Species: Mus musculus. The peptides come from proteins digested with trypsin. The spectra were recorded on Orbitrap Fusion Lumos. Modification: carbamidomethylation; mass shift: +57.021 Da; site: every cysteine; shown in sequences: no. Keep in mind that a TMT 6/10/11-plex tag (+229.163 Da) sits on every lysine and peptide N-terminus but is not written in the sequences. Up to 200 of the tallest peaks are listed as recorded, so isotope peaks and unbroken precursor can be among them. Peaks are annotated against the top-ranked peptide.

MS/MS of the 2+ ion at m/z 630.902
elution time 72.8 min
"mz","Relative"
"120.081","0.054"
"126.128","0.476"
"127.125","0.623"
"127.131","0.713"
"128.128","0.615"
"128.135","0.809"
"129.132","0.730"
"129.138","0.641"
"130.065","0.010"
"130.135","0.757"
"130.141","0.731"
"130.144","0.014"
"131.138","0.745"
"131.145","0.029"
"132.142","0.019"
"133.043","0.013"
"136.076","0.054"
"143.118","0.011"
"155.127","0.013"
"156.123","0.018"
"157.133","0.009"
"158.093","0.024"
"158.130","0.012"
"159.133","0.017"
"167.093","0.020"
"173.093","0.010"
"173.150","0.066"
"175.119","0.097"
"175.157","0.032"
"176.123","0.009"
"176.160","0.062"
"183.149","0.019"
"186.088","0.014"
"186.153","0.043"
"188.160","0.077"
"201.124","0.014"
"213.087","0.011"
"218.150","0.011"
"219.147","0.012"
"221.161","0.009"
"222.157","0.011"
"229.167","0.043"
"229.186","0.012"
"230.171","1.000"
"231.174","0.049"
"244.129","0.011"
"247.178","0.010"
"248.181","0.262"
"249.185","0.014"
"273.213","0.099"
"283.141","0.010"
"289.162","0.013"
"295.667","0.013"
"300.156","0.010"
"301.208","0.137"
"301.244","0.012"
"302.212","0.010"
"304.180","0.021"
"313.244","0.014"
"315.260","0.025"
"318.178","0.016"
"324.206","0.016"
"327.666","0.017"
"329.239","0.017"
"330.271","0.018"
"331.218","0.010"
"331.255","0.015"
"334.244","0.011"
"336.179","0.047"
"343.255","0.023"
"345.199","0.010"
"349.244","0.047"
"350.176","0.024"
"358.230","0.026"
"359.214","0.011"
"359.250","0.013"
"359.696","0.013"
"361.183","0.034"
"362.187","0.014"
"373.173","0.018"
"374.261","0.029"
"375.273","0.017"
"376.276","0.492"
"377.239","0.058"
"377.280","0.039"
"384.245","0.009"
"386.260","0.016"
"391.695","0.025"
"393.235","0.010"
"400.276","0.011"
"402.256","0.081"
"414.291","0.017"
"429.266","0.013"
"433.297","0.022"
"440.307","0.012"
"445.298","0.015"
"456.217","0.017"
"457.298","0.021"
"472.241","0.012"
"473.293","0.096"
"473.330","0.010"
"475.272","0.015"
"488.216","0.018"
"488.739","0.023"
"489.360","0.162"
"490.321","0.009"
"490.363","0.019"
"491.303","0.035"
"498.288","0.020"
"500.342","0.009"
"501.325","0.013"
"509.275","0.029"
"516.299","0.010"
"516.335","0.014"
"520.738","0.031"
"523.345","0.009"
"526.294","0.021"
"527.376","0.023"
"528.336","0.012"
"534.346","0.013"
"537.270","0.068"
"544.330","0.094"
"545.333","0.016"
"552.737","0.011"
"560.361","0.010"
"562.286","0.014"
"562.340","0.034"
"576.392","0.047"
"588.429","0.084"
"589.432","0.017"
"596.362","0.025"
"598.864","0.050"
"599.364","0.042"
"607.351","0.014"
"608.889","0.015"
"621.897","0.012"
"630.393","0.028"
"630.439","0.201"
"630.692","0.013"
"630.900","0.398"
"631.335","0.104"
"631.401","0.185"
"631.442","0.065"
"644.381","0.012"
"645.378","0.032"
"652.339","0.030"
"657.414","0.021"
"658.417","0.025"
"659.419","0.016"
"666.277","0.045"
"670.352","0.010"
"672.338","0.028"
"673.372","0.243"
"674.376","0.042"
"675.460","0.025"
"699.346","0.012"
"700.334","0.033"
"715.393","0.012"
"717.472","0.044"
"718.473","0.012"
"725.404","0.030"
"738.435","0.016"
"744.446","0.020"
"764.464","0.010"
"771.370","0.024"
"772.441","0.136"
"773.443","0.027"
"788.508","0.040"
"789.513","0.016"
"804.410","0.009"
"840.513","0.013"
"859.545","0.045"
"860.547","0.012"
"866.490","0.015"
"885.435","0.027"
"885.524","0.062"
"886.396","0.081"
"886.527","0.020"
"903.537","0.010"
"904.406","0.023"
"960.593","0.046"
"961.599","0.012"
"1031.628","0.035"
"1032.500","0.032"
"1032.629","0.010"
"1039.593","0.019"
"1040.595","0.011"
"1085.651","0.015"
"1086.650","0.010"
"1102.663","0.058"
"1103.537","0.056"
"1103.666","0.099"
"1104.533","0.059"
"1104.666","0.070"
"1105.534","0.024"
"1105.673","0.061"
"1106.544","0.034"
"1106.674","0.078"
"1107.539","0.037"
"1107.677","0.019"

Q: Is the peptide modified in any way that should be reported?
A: No modifications to list.

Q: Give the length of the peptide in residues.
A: Length: 8 residues.

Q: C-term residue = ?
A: The residue is lysine (K).

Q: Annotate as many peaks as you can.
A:
reporter ion 126.128
reporter ion 127.125
reporter ion 127.131
reporter ion 128.128
reporter ion 128.135
reporter ion 129.132
reporter ion 129.138
reporter ion 130.135
reporter ion 130.141
reporter ion 130.144
reporter ion 131.138
reporter ion 131.145
reporter ion+i 132.142
intact tag 230.171
intact tag+i 231.174
int(TAA) 244.129
a1 273.213
int(AEV) 300.156
b1 301.208
b1+i 302.212
y1-NH3 359.250
int(TAAE) 373.173
a2 374.261
y1 376.276
y1+i 377.280
b2-H2O 384.245
b2 402.256
a3 445.298
b3 473.293
y2 489.360
y2+i 490.363
a4 516.335
b4 544.330
b4+i 545.333
y3 588.429
y3+i 589.432
precursor-H2O(2+) 621.897
precursor(2+) 630.900
precursor(2+)+i 631.401
a5 645.378
b5 673.372
b5+i 674.376
y4 717.472
y4+i 718.473
a6 744.446
b6 772.441
b6+i 773.443
y5 788.508
y5+i 789.513
y6 859.545
y6+i 860.547
b7 885.524
b7+i 886.527
y7 960.593
y7+i 961.599

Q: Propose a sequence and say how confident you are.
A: {"ATAAEVLK": 0.99}